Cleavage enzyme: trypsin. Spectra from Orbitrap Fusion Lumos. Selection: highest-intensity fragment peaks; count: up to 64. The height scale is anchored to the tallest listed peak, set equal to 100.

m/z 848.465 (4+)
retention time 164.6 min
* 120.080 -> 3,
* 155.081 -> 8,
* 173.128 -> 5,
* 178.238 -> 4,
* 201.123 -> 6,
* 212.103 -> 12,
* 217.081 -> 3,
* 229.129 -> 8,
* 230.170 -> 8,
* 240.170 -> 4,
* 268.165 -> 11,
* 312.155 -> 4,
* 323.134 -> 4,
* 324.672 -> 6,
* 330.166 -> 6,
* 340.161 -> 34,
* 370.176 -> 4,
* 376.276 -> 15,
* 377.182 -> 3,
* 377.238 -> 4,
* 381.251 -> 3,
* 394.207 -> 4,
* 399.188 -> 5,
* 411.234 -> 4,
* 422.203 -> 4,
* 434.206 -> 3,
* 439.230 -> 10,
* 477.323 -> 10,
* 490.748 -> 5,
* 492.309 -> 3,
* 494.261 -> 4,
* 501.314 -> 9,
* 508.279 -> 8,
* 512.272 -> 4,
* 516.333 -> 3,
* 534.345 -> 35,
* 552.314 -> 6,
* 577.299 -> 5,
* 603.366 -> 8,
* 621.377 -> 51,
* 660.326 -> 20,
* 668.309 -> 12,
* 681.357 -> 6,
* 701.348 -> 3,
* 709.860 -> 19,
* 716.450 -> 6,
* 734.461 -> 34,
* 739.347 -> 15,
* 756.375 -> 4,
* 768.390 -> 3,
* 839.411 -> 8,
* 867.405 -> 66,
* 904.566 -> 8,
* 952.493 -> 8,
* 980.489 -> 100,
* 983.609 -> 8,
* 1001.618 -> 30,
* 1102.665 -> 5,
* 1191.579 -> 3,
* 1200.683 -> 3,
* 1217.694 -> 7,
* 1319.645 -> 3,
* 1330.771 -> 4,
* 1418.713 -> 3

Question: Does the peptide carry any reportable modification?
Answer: Yes; a TMT 6/10/11-plex tag on the N-terminus, carbamidomethylation on C3 and a TMT 6/10/11-plex tag on K27.

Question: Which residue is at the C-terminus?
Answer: Lysine [K].

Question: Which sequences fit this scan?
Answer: [+229.1629]-FMC[+57.0215]AQLPNQVLESISIIDTPGILSGTK[+229.1629] (secure, 99%)

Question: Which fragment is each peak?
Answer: immonium F at 120.080; internal PG at 155.081; internal SI-CO at 173.128; internal SI at 201.123; internal PN at 212.103; internal ES at 217.081; whole tag at 230.170; internal PGI at 268.165; internal LES-H2O at 312.155; internal LES at 330.166; internal PNQ at 340.161; y1 at 376.276; b1 at 377.238; internal PGIL at 381.251; internal PNQV at 439.230; y2 at 477.323; y8-H2O++ at 492.309; y8++ at 501.314; b2 at 508.279; y3-H2O at 516.333; y3 at 534.345; internal PNQVL at 552.314; y4-H2O at 603.366; y4 at 621.377; b3 at 668.309; internal PNQVLE at 681.357; y5-H2O at 716.450; y5 at 734.461; b4 at 739.347; a5 at 839.411; b5 at 867.405; y7 at 904.566; a6 at 952.493; b6 at 980.489; y8-H2O at 983.609; y8 at 1001.618; y9 at 1102.665; b8 at 1191.579; y10 at 1217.694; b9 at 1319.645; y11 at 1330.771; b10 at 1418.713

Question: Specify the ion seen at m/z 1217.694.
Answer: mz=1217.694; ion=y10; description=the last 10 residues (DTPGILSGTK), charge 1+

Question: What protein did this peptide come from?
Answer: EH domain containing 2 (EHD2, A0ABI8ACV1), residues 136 to 162.